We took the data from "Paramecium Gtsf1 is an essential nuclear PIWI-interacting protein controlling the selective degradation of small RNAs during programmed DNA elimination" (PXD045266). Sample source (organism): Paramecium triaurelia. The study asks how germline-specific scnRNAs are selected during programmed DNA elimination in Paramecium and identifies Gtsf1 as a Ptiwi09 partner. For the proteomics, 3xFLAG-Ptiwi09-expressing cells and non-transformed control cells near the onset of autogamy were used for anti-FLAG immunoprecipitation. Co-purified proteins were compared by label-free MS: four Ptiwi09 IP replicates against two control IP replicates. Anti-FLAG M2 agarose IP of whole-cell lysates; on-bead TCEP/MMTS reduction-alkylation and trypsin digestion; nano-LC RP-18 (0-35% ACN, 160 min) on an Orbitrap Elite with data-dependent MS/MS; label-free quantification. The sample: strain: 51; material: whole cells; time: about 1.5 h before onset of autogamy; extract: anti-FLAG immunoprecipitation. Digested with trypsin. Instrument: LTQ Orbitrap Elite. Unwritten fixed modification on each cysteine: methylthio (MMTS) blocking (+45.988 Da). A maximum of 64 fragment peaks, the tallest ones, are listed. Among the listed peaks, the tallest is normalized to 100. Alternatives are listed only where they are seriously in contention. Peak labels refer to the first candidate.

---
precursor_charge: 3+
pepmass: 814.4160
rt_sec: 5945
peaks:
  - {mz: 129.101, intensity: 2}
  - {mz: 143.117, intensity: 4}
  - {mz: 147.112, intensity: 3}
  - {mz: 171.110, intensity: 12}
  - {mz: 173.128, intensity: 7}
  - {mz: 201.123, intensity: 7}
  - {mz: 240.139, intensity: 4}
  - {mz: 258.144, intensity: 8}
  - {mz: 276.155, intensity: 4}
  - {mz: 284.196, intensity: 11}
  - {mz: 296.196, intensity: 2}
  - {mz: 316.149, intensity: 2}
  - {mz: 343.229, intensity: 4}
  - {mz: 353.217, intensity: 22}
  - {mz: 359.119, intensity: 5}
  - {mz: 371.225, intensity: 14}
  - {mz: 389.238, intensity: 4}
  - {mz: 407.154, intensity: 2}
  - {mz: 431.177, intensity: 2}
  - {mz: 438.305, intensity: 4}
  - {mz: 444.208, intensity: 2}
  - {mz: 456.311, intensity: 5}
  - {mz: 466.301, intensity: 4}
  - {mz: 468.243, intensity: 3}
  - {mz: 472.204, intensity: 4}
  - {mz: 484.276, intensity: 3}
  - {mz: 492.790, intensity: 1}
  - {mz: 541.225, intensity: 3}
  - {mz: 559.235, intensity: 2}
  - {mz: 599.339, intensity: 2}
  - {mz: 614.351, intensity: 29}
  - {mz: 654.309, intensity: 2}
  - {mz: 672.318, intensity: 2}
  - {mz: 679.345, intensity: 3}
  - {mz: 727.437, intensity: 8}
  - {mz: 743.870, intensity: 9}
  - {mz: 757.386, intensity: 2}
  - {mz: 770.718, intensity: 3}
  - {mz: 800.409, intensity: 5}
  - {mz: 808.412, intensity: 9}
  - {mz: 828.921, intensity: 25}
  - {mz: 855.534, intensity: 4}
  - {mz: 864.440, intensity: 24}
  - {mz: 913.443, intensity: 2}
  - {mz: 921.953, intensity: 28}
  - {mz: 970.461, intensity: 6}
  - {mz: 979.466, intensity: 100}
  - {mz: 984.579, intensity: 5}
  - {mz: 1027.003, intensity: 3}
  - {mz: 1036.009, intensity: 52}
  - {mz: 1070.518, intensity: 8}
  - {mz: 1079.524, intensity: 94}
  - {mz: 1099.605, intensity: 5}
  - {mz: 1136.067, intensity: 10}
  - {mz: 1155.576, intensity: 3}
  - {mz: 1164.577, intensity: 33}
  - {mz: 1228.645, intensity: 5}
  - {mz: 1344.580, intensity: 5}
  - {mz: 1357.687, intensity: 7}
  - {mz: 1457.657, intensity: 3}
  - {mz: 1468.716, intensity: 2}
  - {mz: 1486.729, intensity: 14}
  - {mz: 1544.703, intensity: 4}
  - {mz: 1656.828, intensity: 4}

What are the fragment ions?
- 147.112: y1 +K
- 276.155: y2 +E
- 389.238: y3 +L
- 614.351: y5 +PQ
- 727.437: y6 +L
- 855.534: y7 +K
- 984.579: y8 +E
- 492.790: y8 2+
- 1099.605: y9 +D
- 1228.645: y10 +E
- 1357.687: y11 +E
- 679.345: y11 2+
- 1486.729: y12 +E
- 743.870: y12 2+
- 800.409: y13 2+ +I
- 1656.828: y14 +G
- 828.921: y14 2+
- 864.440: y15 2+ +A
- 921.953: y16 2+ +D
- 979.466: y17 2+ +D
- 1036.009: y18 2+ +I
- 1079.524: y19 2+ +S
- 1136.067: y20 2+ +L
- 1164.577: y21 2+ +G
- 171.110: b2 +LG
- 284.196: b3 +L
- 371.225: b4 +S
- 599.339: b6 +ID
- 1457.657: b14
- 1027.003: b19 2+
- 129.101: y1-H2O
- 258.144: y2-H2O
- 484.276: y8-NH3 2+
- 1468.716: y12-H2O
- 913.443: y16-NH3 2+
- 970.461: y17-H2O 2+
- 1070.518: y19-H2O 2+
- 1155.576: y21-H2O 2+
- 353.217: b4-H2O
- 466.301: b5-H2O
- 143.117: a2
- 808.412: precursor-H2O 3+
- 173.128: LS-CO internal
- 201.123: LS internal
- 316.149: SID internal
- 359.119: DDAG internal
- 431.177: SIDD internal
- 468.243: PQLE internal

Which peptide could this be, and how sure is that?
LGLSIDDAGIEEEDEKLPQLEK
Confidence: confident

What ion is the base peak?
Ion y17 2+ is the peak at m/z 979.466: the last 17 residues (DDAGIEEEDEKLPQLEK), charge 2+.

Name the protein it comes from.
Histidine kinase/HSP90-like ATPase domain-containing protein (POCTA_138.1.T0600092, A0A8S1VQE0, Paramecium octaurelia), residues 670 to 691; the same sequence is also encoded elsewhere (other genes: 6).

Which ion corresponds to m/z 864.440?
That peak, m/z 864.440, is y15 2+: the last 15 residues (AGIEEEDEKLPQLEK), charge 2+.

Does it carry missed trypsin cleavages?
1, on the C-terminal side of K16.